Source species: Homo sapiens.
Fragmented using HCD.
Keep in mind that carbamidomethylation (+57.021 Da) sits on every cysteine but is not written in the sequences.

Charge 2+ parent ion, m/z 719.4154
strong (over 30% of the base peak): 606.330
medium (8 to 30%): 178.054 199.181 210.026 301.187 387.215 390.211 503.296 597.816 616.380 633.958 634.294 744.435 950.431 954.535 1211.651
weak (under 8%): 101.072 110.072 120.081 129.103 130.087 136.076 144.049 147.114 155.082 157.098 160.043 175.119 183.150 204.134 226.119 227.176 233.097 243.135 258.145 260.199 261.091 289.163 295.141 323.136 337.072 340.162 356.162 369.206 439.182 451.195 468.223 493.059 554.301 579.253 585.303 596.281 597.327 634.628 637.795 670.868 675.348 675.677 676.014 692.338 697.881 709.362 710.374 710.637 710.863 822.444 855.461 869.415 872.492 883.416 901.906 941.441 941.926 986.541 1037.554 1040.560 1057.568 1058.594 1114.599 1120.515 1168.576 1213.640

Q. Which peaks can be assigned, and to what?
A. immonium Q 101.072; internal PG 155.082; y1+ 175.119; a2+ 199.181; internal PGA 226.119; b2+ 227.176; y2+ 289.163; internal PGAN 340.162; y3+ 390.211; internal PGANQ 468.223; y4+ 503.296; internal PGANQQ 596.281; y11-H2O++ 597.327; y11-NH3++ 597.816; y11++ 606.330; y5+ 616.380; y6+ 744.435; b8+ 822.444; y7+ 872.492; y8+ 986.541; y9-NH3+ 1040.560; y9+ 1057.568; y10+ 1114.599; y11+ 1211.651

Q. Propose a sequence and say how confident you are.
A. IIPGANQQIITNR (0.99)

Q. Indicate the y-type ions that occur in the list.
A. y1, y2, y3, y4, y5, y6, y7, y8, y9, y10 and y11.

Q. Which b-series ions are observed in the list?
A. b2 and b8.